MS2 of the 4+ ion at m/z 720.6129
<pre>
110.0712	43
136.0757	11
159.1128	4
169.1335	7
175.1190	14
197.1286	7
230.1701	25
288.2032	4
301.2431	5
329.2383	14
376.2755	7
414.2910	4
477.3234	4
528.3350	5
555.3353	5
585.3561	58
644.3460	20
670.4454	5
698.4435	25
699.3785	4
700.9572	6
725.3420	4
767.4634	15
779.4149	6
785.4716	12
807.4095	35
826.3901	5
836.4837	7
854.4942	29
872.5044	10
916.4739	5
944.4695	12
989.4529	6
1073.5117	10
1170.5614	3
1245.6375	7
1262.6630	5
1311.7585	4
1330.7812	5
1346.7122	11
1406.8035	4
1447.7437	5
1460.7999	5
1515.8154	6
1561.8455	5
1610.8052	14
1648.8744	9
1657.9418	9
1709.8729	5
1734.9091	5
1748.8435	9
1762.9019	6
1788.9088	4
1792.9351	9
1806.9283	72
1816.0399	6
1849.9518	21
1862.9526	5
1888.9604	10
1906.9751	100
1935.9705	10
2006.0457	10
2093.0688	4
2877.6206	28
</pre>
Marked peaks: 175.1190 -> y1 +R; 699.3785 -> y6; 1262.6630 -> y10; 1447.7437 -> y12 +AN; 1610.8052 -> y13 +Y; 1709.8729 -> y14 +V; 1806.9283 -> y15 +P; 1935.9705 -> y16 +E; 644.3460 -> b4; 807.4095 -> b5 +Y; 944.4695 -> b6 +H; 1073.5117 -> b7 +E; 1170.5614 -> b8 +P; 1245.6375 -> y10-NH3; 1788.9088 -> y15-H2O; 779.4149 -> a5; 916.4739 -> a6; 110.0712 -> H immonium; 136.0757 -> Y immonium; 230.1701 -> whole tag
Proposed peptide: [TMT6plex]-SPTEYHEPVYANPFYRPTTPQR
Probability correct: 90%
Formula: C129[13C]4H192N33[15N]O38; Precursor error: -0.6 ppm; Bond coverage: 10 of 21; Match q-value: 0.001; Species: Homo sapiens

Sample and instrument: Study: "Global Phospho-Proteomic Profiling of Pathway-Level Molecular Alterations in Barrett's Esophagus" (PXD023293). The origin of the sample is Homo sapiens. Recorded for this sample: material: esophageal biopsy; multiplexed: Barrett's esophagus, paired adjacent normal and non-Barrett's control biopsies. Protease: trypsin. The data come from Q Exactive HF-X. Multiply charged fragments may be listed at their singly charged m/z, since the data were charge-deconvoluted.